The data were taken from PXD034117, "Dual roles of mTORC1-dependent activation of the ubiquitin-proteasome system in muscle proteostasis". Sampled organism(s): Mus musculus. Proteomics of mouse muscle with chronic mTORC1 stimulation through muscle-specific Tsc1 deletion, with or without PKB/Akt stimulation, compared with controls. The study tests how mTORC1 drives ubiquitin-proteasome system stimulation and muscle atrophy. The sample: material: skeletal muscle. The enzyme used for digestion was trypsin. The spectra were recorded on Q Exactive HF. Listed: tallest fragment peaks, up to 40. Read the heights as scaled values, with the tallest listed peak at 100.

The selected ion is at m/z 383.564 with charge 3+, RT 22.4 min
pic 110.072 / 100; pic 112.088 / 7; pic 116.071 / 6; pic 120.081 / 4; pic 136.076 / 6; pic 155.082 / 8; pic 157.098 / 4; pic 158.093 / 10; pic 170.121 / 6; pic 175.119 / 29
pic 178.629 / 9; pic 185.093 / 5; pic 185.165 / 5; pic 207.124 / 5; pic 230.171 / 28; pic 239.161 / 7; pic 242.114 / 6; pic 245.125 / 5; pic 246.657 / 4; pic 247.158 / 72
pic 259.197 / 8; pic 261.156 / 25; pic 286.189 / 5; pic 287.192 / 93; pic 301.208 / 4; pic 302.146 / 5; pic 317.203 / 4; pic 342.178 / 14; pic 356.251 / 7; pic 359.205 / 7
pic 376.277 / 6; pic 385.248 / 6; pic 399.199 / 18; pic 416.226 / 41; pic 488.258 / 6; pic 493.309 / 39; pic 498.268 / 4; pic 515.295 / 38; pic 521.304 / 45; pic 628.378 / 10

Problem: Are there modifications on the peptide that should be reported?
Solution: Yes, it is modified: a TMT 6/10/11-plex tag on the N-terminus.

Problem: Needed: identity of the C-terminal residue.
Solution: That is arginine (R).

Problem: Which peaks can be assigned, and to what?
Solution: [(175.12, "y1"), (359.21, "y3"), (416.23, "y4"), (515.30, "y5"), (628.38, "y6"), (287.19, "b1"), (521.30, "b3"), (261.16, "b3^2"), (158.09, "y1-NH3"), (245.13, "y2-NH3"), (342.18, "y3-NH3"), (399.20, "y4-NH3"), (498.27, "y5-NH3"), (259.20, "a1"), (356.25, "a2"), (493.31, "a3"), (155.08, "int GP"), (157.10, "int VG"), (185.09, "int PS"), (242.11, "int GPS"), (110.07, "immonium H"), (112.09, "immonium R-NH3"), (230.17, "cleaved tag")]

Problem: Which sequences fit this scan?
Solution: (+229.16)-GPHLVGPSR (confidence 99%)

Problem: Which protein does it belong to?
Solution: Ryanodine receptor 1 (Ryr1, E9PZQ0), residues 837 to 845.

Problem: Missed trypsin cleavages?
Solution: None were missed.